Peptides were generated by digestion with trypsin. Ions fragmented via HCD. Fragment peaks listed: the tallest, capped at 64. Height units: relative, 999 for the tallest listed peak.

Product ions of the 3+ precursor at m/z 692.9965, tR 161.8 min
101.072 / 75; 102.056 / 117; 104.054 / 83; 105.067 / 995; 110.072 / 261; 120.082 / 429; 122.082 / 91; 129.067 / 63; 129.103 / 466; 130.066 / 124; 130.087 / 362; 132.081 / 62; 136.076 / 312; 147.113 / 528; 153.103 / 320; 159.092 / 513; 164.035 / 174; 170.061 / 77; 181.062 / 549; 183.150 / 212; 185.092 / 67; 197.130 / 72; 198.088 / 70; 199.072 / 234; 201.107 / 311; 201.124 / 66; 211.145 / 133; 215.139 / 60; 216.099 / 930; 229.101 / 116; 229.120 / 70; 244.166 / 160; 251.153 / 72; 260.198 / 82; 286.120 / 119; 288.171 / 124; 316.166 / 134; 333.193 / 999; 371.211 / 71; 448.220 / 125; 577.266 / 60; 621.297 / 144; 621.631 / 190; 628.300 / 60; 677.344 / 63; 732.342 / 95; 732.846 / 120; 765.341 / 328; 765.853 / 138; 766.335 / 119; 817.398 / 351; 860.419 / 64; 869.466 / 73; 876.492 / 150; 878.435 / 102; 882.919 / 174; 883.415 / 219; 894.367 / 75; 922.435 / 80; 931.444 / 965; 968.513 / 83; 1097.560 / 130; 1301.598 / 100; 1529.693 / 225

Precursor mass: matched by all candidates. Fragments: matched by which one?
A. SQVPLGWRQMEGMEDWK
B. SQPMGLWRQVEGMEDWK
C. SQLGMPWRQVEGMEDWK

Result: B, SQPMGLWRQVEGMEDWK.

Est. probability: 99%
Peak assignments: 147.113 -> y1 +K | 333.193 -> y2 +W | 448.220 -> y3 +D | 577.266 -> y4 +E | 894.367 -> y7 +EGM | 732.342 -> y11^2 | 817.398 -> y13^2 +GL | 882.919 -> y14^2 +M | 931.444 -> y15^2 +P | 621.297 -> y15^3 | 216.099 -> b2 +SQ | 129.103 -> y1-18 | 130.087 -> y1-17 | 316.166 -> y2-17 | 922.435 -> y15-18^2 | 198.088 -> b2-18 | 199.072 -> b2-17 | 201.107 -> internal PM-28 | 201.124 -> internal VE-28 | 229.101 -> internal PM | 229.120 -> internal VE | 101.072 -> Imm-Q | 102.056 -> Imm-E | 104.054 -> Imm-M | 159.092 -> Imm-W | 621.631 -> y15^3+i | 732.846 -> y11^2+i | 883.415 -> y14^2+i